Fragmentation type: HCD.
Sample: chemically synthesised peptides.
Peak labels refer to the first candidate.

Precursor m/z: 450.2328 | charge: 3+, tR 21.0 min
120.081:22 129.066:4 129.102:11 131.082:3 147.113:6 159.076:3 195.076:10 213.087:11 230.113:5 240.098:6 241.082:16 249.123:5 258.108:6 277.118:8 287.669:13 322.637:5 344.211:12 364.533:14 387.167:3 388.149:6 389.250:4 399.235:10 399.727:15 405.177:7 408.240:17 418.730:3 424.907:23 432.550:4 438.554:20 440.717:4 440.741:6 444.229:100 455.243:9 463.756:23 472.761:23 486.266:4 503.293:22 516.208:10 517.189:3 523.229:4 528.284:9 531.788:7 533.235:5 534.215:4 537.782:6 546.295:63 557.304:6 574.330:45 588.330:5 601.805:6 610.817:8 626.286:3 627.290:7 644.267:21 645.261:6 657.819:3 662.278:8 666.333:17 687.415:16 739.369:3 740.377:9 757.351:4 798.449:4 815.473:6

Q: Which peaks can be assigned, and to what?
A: 120.081 [imm F] | 129.102 [y1-H2O] | 147.113 [y1] | 230.113 [a2] | 240.098 [b2-H2O] | 241.082 [b2-NH3] | 249.123 [internal-EF-CO] | 258.108 [b2] | 277.118 [internal-EF] | 287.669 [y5^2] | 344.211 [y6^2] | 364.533 [y9^3] | 387.167 [b3-H2O] | 388.149 [b3-NH3] | 389.250 [y3] | 399.727 [y7-NH3^2] | 405.177 [b3] | 408.240 [y7^2] | 444.229 [precursor-H2O^3] | 463.756 [y8-H2O^2] | 472.761 [y8^2] | 486.266 [y4-NH3] | 503.293 [y4] | 516.208 [b4-H2O] | 517.189 [b4-NH3] | 534.215 [b4] | 537.782 [y9-NH3^2] | 546.295 [y9^2] | 557.304 [y5-NH3] | 574.330 [y5] | 610.817 [y10^2] | 644.267 [b5-H2O] | 662.278 [b5] | 687.415 [y6] | 757.351 [b6-H2O] | 798.449 [y7-NH3] | 815.473 [y7]

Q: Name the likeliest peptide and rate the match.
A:
* QEFEQLANNKK: firm